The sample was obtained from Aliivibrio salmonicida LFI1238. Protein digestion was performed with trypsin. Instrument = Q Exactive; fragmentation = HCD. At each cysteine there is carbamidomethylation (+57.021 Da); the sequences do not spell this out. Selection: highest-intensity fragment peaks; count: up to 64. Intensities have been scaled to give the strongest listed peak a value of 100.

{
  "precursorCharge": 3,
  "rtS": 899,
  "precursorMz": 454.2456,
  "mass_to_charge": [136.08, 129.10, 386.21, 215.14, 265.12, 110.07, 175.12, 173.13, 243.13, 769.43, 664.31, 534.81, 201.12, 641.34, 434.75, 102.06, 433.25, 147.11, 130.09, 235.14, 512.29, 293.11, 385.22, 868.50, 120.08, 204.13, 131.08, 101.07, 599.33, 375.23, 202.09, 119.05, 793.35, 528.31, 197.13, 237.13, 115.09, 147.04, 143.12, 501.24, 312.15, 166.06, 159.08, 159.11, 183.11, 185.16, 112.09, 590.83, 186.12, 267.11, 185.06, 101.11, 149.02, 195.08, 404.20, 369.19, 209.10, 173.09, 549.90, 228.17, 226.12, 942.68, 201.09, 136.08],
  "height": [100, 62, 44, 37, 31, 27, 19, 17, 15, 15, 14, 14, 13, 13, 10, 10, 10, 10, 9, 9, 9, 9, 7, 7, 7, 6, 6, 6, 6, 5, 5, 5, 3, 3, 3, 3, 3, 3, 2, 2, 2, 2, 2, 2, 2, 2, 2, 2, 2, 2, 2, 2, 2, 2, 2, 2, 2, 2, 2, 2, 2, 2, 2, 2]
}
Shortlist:
1. YESIVKEHSIR	99%
Modifications: none
Molecular formula: C60H97N17O19
Error: +0.2 ppm
Backbone bonds with an ion: 8 of 10
Source protein: Na(+)-translocating NADH-quinone reductase subunit F (nqrF, B6EIC8)
Organism: Aliivibrio salmonicida
Fragment ions: 101.11 [imm. K], 102.06 [imm. E], 110.07 [imm. H], 112.09 [imm. R-NH3], 136.08 [imm. Y], 173.13 [int SI-CO], 175.12 [y1], 183.11 [int SI-H2O], 201.12 [int SI], 228.17 [int VK], 265.12 [a2], 267.11 [int EH], 293.11 [b2], 375.23 [y3], 385.22 [y6^2+], 434.75 [y7^2+], 512.29 [y4], 534.81 [y9^2+], 599.33 [y10^2+], 641.34 [y5], 769.43 [y6], 868.50 [y7]